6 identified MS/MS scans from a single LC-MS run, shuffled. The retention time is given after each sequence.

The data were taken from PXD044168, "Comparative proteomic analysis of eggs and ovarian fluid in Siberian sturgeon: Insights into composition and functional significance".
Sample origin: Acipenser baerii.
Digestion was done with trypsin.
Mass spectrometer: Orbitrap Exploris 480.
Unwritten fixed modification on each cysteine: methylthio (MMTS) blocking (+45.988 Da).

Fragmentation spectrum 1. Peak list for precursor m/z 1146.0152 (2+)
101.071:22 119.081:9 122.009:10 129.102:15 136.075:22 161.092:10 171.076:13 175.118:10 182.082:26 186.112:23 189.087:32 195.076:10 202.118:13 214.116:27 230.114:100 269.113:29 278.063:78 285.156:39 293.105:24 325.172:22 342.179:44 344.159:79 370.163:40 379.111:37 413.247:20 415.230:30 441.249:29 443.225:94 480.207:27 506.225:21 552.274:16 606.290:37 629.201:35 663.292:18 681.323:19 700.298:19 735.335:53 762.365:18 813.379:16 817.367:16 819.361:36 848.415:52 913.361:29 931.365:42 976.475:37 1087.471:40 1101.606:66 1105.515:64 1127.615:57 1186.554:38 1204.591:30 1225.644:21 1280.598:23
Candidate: TQNVYELQEVGVQGVCQTSY (confidence 0.99)
Fragment ions: imm. Q = 101.071, imm. Y = 136.075, internal TS-CO = 161.092, internal TS-H2O = 171.076, y1 = 182.082, internal TS = 189.087, a2 = 202.118, b2 = 230.114, y2 = 269.113, internal CQ = 278.063, internal GVQ = 285.156, internal QNV = 342.179, b3 = 344.159, y3 = 370.163, internal CQT = 379.111, a4 = 415.230, b4 = 443.225, y4-H2O = 480.207, internal NVYE = 506.225, b5 = 606.290, y5-H2O = 629.201, b6 = 735.335, b7 = 848.415, y8-H2O = 913.361, y8 = 931.365, b8 = 976.475, y10 = 1087.471, b9 = 1105.515, b10 = 1204.591
Recorded at 75.9 min

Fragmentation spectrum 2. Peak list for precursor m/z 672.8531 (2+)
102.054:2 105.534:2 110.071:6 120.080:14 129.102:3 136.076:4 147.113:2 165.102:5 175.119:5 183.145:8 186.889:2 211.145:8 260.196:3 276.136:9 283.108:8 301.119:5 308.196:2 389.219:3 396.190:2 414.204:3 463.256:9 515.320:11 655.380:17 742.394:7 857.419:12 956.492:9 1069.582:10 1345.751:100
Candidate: FQLVN[Deamidated]SYGLFR (confidence 0.99)
Fragment ions: imm. F = 120.080, imm. Y = 136.076, y1 = 175.119, b2 = 276.136, b3 = 389.219, y6 = 742.394, y7 = 857.419, y8 = 956.492, y9 = 1069.582
Recorded at 73.2 min

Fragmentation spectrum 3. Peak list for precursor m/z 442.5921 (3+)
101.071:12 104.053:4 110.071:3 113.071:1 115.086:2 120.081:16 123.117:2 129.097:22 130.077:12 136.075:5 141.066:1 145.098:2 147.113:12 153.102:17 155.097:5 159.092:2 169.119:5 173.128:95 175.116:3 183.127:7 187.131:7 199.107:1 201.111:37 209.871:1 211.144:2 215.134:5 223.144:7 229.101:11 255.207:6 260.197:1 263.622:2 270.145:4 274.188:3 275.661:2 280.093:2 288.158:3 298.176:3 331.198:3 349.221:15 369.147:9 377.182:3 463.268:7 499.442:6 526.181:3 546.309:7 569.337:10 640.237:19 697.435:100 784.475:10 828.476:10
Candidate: TVSLPMPIRPSK (confidence 0.99)
Fragment ions: imm. M = 104.053, y1 = 147.113, a2 = 173.128, internal LP = 211.144, internal PM = 229.101, b3-H2O = 270.145, b3 = 288.158, internal SLP = 298.176, y3 = 331.198, y6++ = 349.221, y8++ = 463.268, y6 = 697.435, y7 = 828.476
Recorded at 39.8 min

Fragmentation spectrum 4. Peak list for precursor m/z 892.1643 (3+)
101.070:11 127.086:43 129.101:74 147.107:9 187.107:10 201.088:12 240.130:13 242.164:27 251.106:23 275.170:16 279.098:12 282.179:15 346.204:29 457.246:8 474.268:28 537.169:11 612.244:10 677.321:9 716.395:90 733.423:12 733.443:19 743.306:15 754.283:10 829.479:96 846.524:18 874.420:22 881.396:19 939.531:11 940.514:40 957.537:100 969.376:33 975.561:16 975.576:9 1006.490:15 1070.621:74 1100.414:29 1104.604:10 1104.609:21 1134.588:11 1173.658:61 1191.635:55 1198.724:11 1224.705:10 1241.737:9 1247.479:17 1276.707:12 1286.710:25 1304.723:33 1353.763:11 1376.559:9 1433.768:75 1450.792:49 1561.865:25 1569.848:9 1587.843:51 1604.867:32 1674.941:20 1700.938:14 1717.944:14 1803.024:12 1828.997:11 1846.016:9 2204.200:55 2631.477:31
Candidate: VSLKPAHIEESLEK[Carbamyl]LQIEIQAGAK (confidence 0.90)
Fragment ions: imm. Q = 101.070, y1-H2O = 129.101, b2 = 187.107, y3 = 275.170, b3-H2O = 282.179, y4 = 346.204, y5-NH3 = 457.246, y5 = 474.268, y7 = 716.395, y13-H2O++ = 733.423, b7 = 733.443, y8 = 829.479, b8 = 846.524, y9-H2O = 939.531, y9-NH3 = 940.514, y9 = 957.537, b9 = 975.561, y10 = 1070.621, b10 = 1104.604, b11 = 1191.635, y11-NH3 = 1224.705, y11 = 1241.737, b12-H2O = 1286.710, b12 = 1304.723, y12-NH3 = 1353.763, b13 = 1433.768, b14-NH3 = 1587.843, b14 = 1604.867, b15-NH3 = 1700.938, b15 = 1717.944, y16 = 1828.997, b16 = 1846.016
Recorded at 70.7 min

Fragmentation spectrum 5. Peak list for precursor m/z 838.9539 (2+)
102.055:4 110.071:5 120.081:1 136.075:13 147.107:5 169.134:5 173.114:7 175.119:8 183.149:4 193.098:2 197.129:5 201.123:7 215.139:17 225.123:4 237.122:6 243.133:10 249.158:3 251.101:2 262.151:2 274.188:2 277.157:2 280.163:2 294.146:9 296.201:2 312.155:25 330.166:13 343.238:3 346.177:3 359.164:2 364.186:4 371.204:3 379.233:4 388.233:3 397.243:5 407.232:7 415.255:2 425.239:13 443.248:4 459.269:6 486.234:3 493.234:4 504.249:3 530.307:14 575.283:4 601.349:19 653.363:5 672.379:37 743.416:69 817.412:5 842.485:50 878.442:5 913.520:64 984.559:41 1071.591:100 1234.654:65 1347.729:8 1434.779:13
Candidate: EISLYSAAVAAAAANVR (confidence 0.99)
Fragment ions: a1 = 102.055, imm. Y = 136.075, y1 = 175.119, internal IS = 201.123, a2 = 215.139, b2-H2O = 225.123, b2 = 243.133, internal LY-CO = 249.158, internal YS = 251.101, y2 = 274.188, internal LY = 277.157, b3-H2O = 312.155, b3 = 330.166, internal SLY-H2O = 346.177, internal SLY = 364.186, y3-NH3 = 371.204, y3 = 388.233, a4 = 415.255, b4-H2O = 425.239, b4 = 443.248, y4 = 459.269, y5 = 530.307, y7 = 672.379, y8 = 743.416, b8-H2O = 817.412, y9 = 842.485, y10 = 913.520, y11 = 984.559, y12 = 1071.591, y13 = 1234.654, y14 = 1347.729, y15 = 1434.779
Recorded at 73.9 min

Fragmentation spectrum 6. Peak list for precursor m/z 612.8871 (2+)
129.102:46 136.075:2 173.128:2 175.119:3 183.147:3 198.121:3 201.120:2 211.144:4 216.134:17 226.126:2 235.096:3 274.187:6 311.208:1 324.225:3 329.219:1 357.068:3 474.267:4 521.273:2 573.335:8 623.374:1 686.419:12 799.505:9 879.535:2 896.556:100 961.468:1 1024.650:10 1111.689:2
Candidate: LSKPLLVAEVR (confidence 0.99)
Fragment ions: a2 = 173.128, y1 = 175.119, internal PL-CO = 183.147, internal SK-H2O = 198.121, internal PL = 211.144, internal SK = 216.134, y2 = 274.187, b3-H2O = 311.208, internal PLL = 324.225, b3 = 329.219, y4 = 474.267, y5 = 573.335, internal PLLVAE = 623.374, y6 = 686.419, y7 = 799.505, y8-NH3 = 879.535, y8 = 896.556, y9 = 1024.650, y10 = 1111.689
Recorded at 42.6 min